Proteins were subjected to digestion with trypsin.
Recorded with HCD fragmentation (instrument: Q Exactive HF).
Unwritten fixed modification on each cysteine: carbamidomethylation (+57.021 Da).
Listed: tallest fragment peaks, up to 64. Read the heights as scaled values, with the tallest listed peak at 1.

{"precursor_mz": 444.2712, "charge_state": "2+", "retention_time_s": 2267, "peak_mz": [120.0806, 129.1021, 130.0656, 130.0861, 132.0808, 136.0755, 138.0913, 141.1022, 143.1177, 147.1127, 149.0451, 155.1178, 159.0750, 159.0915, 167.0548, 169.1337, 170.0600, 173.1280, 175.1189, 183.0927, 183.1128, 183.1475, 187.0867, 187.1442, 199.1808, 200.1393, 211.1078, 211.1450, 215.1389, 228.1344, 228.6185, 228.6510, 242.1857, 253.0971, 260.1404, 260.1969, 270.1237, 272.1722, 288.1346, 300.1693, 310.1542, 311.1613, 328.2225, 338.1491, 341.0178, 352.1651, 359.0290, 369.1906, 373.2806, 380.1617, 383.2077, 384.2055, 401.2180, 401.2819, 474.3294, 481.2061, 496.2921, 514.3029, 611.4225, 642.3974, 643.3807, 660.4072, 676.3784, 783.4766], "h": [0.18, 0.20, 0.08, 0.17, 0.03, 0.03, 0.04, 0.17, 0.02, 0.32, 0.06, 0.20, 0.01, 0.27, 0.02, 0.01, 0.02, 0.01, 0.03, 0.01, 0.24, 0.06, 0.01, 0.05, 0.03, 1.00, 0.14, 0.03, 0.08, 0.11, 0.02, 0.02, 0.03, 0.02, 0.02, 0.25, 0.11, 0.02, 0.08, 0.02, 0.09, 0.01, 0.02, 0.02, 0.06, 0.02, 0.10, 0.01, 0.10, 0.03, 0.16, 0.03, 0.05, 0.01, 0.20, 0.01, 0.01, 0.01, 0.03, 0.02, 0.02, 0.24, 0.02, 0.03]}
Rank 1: NLWTILK (confidence 0.99)
PTMs: none; Molecular formula: C43H70N10O10; Calculated monoisotopic mass: 886.5276 Da; Matched intensity: 66%; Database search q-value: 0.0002; Stretches of unproven order: N1-L2
Ion assignments:
y1-18: 129.1021
y1-17: 130.0861
y1: 147.1127
imm(W): 159.0915
TI-28 internal: 187.1442
a2: 200.1393
b2-17: 211.1078
TI internal: 215.1389
b2: 228.1344
y2-18: 242.1857
WT-28 internal: 260.1404
y2: 260.1969
WT-18 internal: 270.1237
WT internal: 288.1346
LW internal: 300.1693
TIL internal: 328.2225
y3: 373.2806
LWT-18 internal: 383.2077
LWT internal: 401.2180
y4: 474.3294
LWTI internal: 514.3029
y5-18: 642.3974
y5-17: 643.3807
y5: 660.4072